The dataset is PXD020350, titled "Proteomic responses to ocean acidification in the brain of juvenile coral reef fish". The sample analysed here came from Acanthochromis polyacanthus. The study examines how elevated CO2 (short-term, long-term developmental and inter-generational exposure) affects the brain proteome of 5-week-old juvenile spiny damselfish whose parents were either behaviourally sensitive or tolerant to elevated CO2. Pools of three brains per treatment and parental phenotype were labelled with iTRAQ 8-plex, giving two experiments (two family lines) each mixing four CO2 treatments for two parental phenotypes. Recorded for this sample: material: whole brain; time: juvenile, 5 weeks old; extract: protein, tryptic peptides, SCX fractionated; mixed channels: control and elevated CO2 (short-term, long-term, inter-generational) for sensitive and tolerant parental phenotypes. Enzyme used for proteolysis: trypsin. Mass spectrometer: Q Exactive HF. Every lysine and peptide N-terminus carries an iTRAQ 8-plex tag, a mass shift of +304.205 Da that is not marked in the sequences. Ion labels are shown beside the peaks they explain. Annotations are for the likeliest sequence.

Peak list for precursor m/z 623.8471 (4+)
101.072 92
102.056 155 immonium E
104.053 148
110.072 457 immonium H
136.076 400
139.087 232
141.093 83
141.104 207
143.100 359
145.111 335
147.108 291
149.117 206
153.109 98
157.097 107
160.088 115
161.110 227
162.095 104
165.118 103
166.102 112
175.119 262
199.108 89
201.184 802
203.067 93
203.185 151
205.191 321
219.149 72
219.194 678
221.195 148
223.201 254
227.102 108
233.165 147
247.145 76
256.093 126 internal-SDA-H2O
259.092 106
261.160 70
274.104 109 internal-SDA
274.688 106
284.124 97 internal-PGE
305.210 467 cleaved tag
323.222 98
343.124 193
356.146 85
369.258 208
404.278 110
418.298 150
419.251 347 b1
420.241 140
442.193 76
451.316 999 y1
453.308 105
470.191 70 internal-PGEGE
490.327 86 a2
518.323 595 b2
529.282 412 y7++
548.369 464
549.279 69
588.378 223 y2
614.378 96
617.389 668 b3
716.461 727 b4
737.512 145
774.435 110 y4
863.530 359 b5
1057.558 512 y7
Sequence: NVVVFLSDASVPGEGEHK
How sure: very strong
Modifications: only the fixed ones; Monoisotopic mass: 2491.3532 Da; Explained intensity: 43%; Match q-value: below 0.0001; Protein match: 5'-3' exoribonuclease (A0A3Q1HBQ5); Observed mass: 2491.359 Da; Order not fixed by the main ion series: L6-V11, P12-E14, G15-E16